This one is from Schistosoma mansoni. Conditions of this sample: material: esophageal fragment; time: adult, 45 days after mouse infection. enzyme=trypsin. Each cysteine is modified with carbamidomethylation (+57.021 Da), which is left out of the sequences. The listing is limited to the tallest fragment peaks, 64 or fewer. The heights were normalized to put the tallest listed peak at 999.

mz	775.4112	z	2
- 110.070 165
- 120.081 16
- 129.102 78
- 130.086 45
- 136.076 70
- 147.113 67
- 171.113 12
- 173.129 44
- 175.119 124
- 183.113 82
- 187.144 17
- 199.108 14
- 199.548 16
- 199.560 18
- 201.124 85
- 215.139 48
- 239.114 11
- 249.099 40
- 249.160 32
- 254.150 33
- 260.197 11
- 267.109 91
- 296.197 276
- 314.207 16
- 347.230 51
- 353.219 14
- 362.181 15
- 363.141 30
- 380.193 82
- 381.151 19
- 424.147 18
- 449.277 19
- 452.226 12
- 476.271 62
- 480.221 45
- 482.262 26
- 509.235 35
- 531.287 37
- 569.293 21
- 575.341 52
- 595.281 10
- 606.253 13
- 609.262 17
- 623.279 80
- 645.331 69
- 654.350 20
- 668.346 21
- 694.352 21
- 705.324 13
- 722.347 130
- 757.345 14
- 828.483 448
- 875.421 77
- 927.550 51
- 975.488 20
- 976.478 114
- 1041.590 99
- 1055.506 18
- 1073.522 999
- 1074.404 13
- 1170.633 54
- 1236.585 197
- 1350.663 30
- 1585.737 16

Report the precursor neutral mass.
1548.808 Da; that is (m/z − 1.00728) times 2.

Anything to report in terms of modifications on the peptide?
No, none.

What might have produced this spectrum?
LEHENVPGVVESLK
Confidence in the match: 90%
Other possibilities: -

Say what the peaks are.
y8 (828.483); Imm-H (110.070); b6 (722.347); y10 (1041.590); b3 (380.193); b5 (623.279); y1-H2O (129.102); y1 (147.113); y4 (476.271); y11 (1170.633); y5 (575.341); y3 (347.230); y9 (927.550); a2 (215.139); internal-HENV (480.221); y1-NH3 (130.086); b4 (509.235); internal-VPG (254.150); internal-HEN-H2O (363.141); internal-PGVVE (482.262); a6 (694.352); internal-PGVVES (569.293); b9 (975.488); y12(2+) (654.350); internal-HEN (381.151); b3-H2O (362.181); internal-VPGV (353.219); b6-NH3 (705.324); b5-NH3 (606.253); y2 (260.197); a5 (595.281)